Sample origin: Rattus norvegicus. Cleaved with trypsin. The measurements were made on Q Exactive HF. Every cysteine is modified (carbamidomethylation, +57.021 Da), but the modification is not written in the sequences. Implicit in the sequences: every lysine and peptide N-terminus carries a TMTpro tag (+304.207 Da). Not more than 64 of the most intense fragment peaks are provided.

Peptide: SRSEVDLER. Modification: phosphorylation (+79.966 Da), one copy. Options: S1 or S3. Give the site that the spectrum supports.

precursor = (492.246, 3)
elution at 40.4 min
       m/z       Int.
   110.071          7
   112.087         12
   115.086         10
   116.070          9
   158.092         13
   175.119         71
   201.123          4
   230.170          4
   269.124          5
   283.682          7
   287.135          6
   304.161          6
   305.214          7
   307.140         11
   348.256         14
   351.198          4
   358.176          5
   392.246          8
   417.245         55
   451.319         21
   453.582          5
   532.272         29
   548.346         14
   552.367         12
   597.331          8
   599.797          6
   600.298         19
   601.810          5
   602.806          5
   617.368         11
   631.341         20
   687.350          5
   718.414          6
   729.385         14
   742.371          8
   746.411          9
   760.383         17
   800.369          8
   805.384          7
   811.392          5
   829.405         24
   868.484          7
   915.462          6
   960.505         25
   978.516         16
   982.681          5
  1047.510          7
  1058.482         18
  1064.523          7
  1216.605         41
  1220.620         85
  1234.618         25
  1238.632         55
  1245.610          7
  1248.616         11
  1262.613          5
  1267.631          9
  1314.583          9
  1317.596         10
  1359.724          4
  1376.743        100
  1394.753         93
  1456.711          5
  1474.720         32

The modified residue is S3: SRS[Phospho]EVDLER. Supporting ion data: b1+ at 392.246 and b2+ at 548.346. Fit: S3, not S1.

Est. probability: 99%
Peaks accounted for:
- y1+, 175.12
- y2+, 304.16
- y3+, 417.25
- y4+, 532.27
- y5+, 631.34
- y6+, 760.38
- b1+, 392.25
- b2+, 548.35
- b3++, 358.18
- b6+, 1058.48
- y1-NH3+, 158.09
- y2-NH3+, 287.14
- y6-H2O+, 742.37
- y7-H3PO4+, 829.41
- b3-H3PO4+, 617.37
- b4-H3PO4+, 746.41
- b6-H3PO4+, 960.51
- a3+, 687.35
- precursor+, 1474.72
- immonium R-NH3, 112.09
- whole tag, 305.21